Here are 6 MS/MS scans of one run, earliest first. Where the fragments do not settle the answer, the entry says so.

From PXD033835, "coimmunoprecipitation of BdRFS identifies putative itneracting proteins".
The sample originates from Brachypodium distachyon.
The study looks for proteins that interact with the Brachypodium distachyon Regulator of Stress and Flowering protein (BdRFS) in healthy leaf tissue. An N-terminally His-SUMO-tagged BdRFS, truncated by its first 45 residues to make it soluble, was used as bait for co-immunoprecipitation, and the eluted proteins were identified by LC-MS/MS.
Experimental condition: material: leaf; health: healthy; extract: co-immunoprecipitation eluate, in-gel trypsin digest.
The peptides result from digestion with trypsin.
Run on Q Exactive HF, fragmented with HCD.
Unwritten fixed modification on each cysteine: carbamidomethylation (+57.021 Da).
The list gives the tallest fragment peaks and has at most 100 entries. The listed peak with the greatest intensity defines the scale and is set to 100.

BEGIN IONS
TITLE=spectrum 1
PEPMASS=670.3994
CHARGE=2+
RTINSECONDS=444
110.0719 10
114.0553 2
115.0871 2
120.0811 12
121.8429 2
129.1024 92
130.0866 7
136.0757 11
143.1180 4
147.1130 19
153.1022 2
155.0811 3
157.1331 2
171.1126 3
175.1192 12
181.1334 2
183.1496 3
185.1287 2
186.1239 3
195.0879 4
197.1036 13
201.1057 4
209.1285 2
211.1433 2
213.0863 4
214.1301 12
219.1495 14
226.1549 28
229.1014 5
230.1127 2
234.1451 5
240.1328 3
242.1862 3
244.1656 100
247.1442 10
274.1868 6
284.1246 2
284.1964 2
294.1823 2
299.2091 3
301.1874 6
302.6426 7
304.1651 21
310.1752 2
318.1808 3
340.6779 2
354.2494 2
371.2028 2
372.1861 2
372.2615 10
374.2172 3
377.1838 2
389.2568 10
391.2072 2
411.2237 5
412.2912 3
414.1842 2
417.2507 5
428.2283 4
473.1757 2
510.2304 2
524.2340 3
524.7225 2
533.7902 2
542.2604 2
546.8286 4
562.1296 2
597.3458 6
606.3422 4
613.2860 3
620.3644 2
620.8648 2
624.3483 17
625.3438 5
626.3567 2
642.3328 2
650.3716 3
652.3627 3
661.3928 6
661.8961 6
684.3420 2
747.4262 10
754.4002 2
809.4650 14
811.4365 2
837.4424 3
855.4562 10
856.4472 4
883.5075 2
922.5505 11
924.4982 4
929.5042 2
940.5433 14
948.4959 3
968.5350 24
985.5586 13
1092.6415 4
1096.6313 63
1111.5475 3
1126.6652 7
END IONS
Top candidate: GRPLLGCTIKPK, probability 99%
Observed mass: 1338.784 Da
Peptide ends: one end was not made by the enzyme
Matched peaks:
* 244.1656 = y2
* 129.1024 = y1-H2O
* 1096.6313 = b10
* 226.1549 = y2-H2O
* 968.5350 = b9
* 147.1130 = y1
* 940.5433 = a9
* 197.1036 = b2-NH3
* 214.1301 = b2
* 855.4562 = b8
* 372.2615 = y3
* 130.0866 = y1-NH3
* 1126.6652 = y10
* 661.8961 = parent-H2O 2+ isotope
* 661.3928 = parent-H2O 2+
* 597.3458 = b11 2+
* 428.2283 = b8 2+
* 837.4424 = b8-H2O
* 354.2494 = y3-H2O
* 754.4002 = b7
* 284.1964 = internal-LLG
* 642.3328 = internal-PLLGCT

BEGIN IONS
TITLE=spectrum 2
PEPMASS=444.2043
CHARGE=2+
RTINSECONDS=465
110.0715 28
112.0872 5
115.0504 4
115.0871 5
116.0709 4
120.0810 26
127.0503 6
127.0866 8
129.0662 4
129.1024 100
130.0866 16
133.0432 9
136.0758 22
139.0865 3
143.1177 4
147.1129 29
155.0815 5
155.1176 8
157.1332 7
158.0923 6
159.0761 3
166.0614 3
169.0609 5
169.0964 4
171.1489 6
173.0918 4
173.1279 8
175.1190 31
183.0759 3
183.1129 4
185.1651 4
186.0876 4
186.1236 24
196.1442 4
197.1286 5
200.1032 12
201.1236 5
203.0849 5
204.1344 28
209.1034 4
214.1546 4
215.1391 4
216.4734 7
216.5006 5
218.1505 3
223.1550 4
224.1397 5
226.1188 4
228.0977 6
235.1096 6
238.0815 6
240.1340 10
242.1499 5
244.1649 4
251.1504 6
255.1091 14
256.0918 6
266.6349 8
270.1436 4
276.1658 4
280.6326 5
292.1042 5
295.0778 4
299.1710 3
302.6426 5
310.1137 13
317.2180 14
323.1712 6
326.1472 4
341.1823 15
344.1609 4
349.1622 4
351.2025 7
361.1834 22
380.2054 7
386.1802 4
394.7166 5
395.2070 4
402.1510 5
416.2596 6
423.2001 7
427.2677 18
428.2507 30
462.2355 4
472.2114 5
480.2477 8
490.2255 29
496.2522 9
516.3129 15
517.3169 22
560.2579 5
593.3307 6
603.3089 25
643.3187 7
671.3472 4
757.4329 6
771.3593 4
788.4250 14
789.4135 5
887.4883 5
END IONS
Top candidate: GGEFGYTR with an M+1 precursor, probability 70%
Observed mass: 886.394 Da (M+1 peak)
Matched peaks:
* 175.1190 = y1
* 120.0810 = imm(F)
* 136.0758 = imm(Y)
* 496.2522 = y4
* 643.3187 = y5
* 158.0923 = y1-NH3
* 112.0872 = imm(R-NH3)
* 115.0504 = b2
* 276.1658 = y2

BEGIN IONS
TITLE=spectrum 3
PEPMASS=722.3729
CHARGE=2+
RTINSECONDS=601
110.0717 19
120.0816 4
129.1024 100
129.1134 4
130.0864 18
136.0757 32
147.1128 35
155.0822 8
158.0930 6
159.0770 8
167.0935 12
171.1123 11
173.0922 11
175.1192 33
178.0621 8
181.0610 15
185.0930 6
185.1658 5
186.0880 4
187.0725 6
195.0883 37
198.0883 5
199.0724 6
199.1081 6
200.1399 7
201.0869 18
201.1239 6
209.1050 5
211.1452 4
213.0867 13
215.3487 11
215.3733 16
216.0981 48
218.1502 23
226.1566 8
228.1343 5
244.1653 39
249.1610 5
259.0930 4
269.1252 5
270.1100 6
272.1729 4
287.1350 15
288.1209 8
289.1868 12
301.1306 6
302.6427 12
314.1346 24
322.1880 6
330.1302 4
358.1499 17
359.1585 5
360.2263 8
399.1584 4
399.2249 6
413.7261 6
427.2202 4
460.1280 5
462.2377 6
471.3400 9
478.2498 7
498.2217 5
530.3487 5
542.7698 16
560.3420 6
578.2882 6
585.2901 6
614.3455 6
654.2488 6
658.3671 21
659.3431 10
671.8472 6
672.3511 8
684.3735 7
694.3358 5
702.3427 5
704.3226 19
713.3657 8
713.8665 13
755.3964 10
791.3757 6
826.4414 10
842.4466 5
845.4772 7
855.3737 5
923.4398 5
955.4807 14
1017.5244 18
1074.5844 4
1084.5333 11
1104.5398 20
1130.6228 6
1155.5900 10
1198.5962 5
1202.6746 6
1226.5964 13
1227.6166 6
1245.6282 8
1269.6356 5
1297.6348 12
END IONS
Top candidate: TPDLGDGLDTSKPK, probability 98%
Observed mass: 1442.731 Da
Matched peaks:
* 129.1024 = y1-H2O
* 244.1653 = y2
* 147.1128 = y1
* 314.1346 = b3
* 130.0864 = y1-NH3
* 1017.5244 = y10
* 713.8665 = parent-NH3 2+
* 1297.6348 = b13
* 171.1123 = a2
* 226.1566 = y2-H2O
* 672.3511 = y13 2+ isotope
* 1245.6282 = y12
* 713.3657 = parent-H2O 2+
* 845.4772 = y8
* 1227.6166 = y12-H2O
* 560.3420 = y5
* 199.1081 = b2
* 399.2249 = a4
* 671.8472 = y13 2+
* 1130.6228 = y11
* 1269.6356 = a13
* 427.2202 = b4
Apparently also in the isolation window: RGEEIVAAEEAAAK, charge 2, m/z 722.38; its peaks: y2 218.1502, y3 289.1868, y4 360.2263, b6 684.3735, b8 826.4414, b9 955.4807, b10 1084.5333, b12 1226.5964

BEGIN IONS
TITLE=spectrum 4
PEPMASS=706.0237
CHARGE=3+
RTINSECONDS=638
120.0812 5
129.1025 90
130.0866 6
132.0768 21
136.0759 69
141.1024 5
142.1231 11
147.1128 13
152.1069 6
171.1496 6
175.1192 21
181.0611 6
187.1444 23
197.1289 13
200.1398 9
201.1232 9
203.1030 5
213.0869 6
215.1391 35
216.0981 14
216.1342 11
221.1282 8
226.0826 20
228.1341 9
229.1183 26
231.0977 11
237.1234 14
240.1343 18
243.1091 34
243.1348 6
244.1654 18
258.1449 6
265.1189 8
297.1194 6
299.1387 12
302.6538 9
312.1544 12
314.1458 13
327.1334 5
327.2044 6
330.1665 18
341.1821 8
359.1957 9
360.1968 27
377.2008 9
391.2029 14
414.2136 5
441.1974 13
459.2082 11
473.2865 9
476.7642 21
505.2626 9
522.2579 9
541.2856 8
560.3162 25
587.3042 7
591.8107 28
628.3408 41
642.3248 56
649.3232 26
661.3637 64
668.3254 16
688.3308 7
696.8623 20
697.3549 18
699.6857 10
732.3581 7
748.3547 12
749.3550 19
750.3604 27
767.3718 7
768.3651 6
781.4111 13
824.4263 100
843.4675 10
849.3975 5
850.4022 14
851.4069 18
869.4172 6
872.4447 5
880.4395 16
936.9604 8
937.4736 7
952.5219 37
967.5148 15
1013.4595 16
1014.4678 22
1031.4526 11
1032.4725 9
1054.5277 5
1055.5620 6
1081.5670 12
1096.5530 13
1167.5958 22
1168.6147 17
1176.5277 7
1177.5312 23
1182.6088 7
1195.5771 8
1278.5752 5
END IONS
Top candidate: ELEMQREDLQSKPENIR with an M+1 precursor, probability 65%
Observed mass: 2115.049 Da (M+1 peak)
Matched peaks:
* 628.3408 = y5
* 215.1391 = a2
* 591.8107 = y10-NH3 2+
* 175.1192 = y1
* 1031.4526 = b8
* 843.4675 = y7
* 699.6857 = parent-H2O 3+
* 936.9604 = y15 2+
* 1182.6088 = y10-NH3
* 243.1348 = b2
* 872.4447 = y14 2+

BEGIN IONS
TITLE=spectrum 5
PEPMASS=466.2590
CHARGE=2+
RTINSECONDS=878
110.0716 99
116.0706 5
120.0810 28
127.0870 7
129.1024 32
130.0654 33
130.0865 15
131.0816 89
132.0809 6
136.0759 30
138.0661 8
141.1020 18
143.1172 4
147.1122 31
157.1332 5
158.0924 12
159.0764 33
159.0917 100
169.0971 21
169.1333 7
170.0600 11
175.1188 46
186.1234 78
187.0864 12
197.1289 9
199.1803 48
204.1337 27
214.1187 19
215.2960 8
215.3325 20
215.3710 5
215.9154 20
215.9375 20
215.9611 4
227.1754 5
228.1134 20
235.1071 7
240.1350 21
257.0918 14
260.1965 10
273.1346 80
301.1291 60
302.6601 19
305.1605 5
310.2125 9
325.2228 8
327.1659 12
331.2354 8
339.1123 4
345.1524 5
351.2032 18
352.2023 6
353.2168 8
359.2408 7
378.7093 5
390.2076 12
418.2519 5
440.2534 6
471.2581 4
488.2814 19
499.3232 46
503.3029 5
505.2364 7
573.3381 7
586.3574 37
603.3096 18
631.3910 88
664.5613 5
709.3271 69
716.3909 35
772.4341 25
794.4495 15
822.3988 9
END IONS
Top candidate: SAWSPAAIK with an M+1 precursor, probability 99%
Observed mass: 930.503 Da (M+1 peak)
Matched peaks:
* 159.0917 = imm(W)
* 131.0816 = a2
* 499.3232 = y5
* 586.3574 = y6
* 159.0764 = b2
* 129.1024 = y1-H2O
* 147.1122 = y1
* 772.4341 = y7
* 240.1350 = internal-PAA
* 130.0865 = y1-NH3
* 327.1659 = internal-SPAA
* 260.1965 = y2
* 353.2168 = internal-PAAI
* 331.2354 = y3
* 345.1524 = b3

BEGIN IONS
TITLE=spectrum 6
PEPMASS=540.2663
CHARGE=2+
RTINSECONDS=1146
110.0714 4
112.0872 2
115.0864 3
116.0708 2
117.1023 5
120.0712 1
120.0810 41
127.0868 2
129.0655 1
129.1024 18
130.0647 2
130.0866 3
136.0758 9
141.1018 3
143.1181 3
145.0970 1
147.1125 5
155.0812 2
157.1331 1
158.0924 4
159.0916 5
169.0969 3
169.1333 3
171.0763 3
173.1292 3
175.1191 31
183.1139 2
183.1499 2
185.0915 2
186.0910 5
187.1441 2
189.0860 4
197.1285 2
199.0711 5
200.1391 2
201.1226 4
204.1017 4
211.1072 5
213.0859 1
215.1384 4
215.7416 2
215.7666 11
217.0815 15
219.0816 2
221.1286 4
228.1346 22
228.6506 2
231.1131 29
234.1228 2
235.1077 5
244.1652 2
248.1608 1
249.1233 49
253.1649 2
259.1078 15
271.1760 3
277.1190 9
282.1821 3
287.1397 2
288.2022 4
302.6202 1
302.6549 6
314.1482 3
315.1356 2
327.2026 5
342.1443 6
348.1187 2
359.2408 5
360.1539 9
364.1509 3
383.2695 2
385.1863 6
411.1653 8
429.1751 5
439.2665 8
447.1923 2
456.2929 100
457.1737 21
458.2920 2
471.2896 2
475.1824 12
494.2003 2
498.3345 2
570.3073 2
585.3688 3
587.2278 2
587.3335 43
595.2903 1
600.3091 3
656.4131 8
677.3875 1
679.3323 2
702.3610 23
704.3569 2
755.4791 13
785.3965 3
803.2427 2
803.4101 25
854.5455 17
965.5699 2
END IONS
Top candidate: EFTDMPALR, probability 99%
Observed mass: 1078.518 Da
Peptide ends: one end was not made by the enzyme
Matched peaks:
* 456.2929 = y4
* 249.1233 = a2
* 587.3335 = y5
* 120.0810 = imm(F)
* 175.1191 = y1
* 803.4101 = y7
* 702.3610 = y6
* 217.0815 = internal-TD
* 259.1078 = b2-H2O
* 475.1824 = b4-H2O
* 360.1539 = b3-H2O
* 277.1190 = b2
* 439.2665 = y4-NH3
* 359.2408 = y3
* 199.0711 = internal-TD-H2O
* 288.2022 = y2
* 158.0924 = y1-NH3
* 189.0860 = internal-TD-CO
* 169.0969 = internal-PA
* 271.1760 = y2-NH3
* 785.3965 = y7-H2O
* 282.1821 = internal-PAL
* 364.1509 = internal-FTD
* 141.1018 = internal-PA-CO
* 228.6506 = y4 2+
* 112.0872 = imm(R-NH3)
* 570.3073 = y5-NH3